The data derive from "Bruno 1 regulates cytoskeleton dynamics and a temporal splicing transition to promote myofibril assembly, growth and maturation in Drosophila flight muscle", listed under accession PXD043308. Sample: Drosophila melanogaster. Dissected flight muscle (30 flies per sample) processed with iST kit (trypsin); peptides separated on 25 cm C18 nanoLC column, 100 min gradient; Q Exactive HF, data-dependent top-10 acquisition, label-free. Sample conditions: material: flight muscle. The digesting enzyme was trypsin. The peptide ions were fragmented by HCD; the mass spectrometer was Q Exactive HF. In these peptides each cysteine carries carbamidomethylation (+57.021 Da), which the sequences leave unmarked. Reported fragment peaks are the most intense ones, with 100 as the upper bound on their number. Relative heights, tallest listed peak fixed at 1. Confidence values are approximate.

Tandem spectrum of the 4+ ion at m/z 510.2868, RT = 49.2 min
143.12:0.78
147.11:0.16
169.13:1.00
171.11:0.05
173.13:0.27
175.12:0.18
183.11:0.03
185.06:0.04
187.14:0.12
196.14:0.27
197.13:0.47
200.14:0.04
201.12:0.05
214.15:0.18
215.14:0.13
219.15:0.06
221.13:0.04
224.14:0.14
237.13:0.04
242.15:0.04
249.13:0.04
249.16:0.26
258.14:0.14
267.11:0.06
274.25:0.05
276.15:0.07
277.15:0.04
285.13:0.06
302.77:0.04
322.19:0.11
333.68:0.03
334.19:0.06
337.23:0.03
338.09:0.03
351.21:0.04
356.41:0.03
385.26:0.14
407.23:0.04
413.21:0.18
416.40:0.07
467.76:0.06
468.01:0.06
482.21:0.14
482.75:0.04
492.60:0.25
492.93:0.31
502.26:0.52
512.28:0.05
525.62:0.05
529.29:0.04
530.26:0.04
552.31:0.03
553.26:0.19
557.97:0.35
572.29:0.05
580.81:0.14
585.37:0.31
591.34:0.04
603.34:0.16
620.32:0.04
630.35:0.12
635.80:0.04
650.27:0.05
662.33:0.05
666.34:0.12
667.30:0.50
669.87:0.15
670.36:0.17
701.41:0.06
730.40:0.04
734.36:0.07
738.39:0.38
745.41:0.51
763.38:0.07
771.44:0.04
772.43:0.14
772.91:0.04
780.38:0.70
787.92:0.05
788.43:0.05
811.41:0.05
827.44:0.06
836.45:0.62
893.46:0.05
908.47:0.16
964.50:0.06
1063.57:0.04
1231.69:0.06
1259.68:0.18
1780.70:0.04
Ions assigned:
147.11 → y1
276.15 → y2
413.21 → y3
512.28 → y4
669.87 → y11²⁺
738.39 → y12²⁺
492.60 → y12³⁺
787.92 → y13²⁺
525.62 → y13³⁺
836.45 → y14²⁺
557.97 → y14³⁺
467.76 → y16⁴⁺
171.11 → b2
258.14 → y2-H2O
827.44 → y14-H2O²⁺
143.12 → a2
334.19 → int(PVH)
492.93 → y12³⁺ 13C
788.43 → y13²⁺ 13C
Peptide call: GIPVPVHVDRPYPVVHEK
Est. probability: 99%
Competing matches: nothing close
Elemental formula: C95H148N26O24 | Theoretical neutral mass: 2037.1160 Da | Error: +1.0 ppm | Protein match: HL02234p (Vajk3, Q9V3Z9) | Taxon: Drosophila melanogaster | Precursor neutral mass: 2037.118 Da | Order taken from the database: G1-I2, P3-V4, V8-V14